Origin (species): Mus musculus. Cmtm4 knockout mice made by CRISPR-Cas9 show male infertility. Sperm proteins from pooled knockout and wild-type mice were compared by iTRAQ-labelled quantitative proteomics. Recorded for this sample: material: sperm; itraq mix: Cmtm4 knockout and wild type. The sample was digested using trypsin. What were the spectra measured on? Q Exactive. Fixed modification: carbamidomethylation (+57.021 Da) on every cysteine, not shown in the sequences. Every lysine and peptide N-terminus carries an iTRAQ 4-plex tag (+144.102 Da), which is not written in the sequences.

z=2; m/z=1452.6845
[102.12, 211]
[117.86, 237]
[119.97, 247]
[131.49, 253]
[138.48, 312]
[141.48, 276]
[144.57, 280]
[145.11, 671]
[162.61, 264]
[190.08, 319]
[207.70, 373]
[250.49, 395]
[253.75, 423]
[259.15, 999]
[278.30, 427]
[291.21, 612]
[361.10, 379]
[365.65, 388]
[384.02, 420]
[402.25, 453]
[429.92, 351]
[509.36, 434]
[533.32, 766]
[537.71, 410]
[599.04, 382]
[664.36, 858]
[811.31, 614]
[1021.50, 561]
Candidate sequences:
* NYCNDGTANLDTSSILIEDMNQK - 90%
Mods: only the fixed ones | Mass error: +0.8 ppm | Matched intensity: 45% | Bonds covered: 6 of 22 | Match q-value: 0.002 | From protein: Prostate and testis expressed protein 13 (Pate13, D3YWX3) | Protein positions: 109-131 | Taxon: Mus musculus | Stretches of unproven order: Y2-D5, G6-L16, I17-D19, N21-Q22
Fragment matches:
  145.11 whole tag
  259.15 b1
  291.21 y1
  402.25 y2-NH3
  533.32 y3
  664.36 y4
  811.31 b5
  1021.50 y7